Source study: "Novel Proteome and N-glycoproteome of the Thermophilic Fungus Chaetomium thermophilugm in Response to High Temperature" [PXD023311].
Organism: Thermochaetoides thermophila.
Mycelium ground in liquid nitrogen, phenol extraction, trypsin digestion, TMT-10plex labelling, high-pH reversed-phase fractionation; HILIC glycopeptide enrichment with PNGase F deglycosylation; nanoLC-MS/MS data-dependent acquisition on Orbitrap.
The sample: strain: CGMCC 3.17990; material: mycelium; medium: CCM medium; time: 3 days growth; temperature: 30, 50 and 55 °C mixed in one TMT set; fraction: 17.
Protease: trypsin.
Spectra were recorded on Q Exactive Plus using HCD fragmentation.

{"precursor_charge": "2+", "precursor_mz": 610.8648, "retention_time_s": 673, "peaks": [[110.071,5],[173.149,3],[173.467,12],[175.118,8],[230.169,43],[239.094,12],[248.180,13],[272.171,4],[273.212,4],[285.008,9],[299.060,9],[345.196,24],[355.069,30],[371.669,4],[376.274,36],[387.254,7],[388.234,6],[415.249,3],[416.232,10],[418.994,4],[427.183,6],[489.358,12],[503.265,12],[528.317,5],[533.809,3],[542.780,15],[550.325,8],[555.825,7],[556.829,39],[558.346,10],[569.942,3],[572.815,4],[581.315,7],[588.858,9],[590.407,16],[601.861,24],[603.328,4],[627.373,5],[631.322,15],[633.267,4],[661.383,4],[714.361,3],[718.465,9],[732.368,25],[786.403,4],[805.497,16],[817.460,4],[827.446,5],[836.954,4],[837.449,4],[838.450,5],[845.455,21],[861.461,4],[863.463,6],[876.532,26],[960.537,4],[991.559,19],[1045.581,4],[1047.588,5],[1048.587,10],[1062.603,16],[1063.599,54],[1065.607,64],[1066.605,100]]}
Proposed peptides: {"[+229.1629]-DASQTIK[+229.1629]": "99%"}
Mods: a TMT 6/10/11-plex tag on the N-terminus and a TMT 6/10/11-plex tag on K7 | Calculated mass: 1219.7178 Da | Error: -2.3 ppm | Backbone bonds with an ion: 6 of 6 | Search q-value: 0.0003 | Protein match: calcium/calmodulin-dependent protein kinase (CTHT_0057770, G0SCM6) | Position in protein: 118-124
Matched peaks: 230.169 -> cleaved tag, 376.274 -> y1, 876.532 -> y6, 732.368 -> b5, 345.196 -> b1, 601.861 -> p-H2O^2, 845.455 -> b6, 590.407 -> y3, 805.497 -> y5, 631.322 -> b4, 489.358 -> y2, 503.265 -> b3, 416.232 -> b2, 718.465 -> y4, 388.234 -> a2, 827.446 -> b6-H2O, 817.460 -> a6, 603.328 -> a4, 714.361 -> b5-H2O